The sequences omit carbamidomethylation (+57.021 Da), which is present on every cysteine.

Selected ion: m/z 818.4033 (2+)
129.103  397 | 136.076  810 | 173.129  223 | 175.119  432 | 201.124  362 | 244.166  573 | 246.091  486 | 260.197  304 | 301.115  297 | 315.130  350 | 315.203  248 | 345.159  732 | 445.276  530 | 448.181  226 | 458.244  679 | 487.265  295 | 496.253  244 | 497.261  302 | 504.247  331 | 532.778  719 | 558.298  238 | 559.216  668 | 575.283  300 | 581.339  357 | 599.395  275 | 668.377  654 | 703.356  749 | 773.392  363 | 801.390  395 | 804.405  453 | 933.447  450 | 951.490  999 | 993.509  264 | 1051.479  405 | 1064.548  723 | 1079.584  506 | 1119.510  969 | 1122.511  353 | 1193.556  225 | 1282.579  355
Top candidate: SIIEAAN[+0.9840]YATNPTNR
ID confidence: good, 95%
Modified residues: deamidation on N7
Chemical formula: C69H110N20O26
Monoisotopic mass: 1634.7900 Da
Precursor mass error: +1.2 ppm
Backbone bonds with an ion: 7 of 14
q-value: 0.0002
Peak assignments: y1 at 175.119 | y4 at 487.265 | y7 at 773.392 | y9 at 1051.479 | y10 at 1122.511 | y11 at 1193.556 | b2 at 201.124 | a2 at 173.129 | immonium Y at 136.076

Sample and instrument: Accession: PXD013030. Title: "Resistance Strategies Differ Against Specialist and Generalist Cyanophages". The sample: organism: Synechococcus; treatment: cyanophage infection. Digestion enzyme: trypsin. Acquired on Q Exactive with HCD.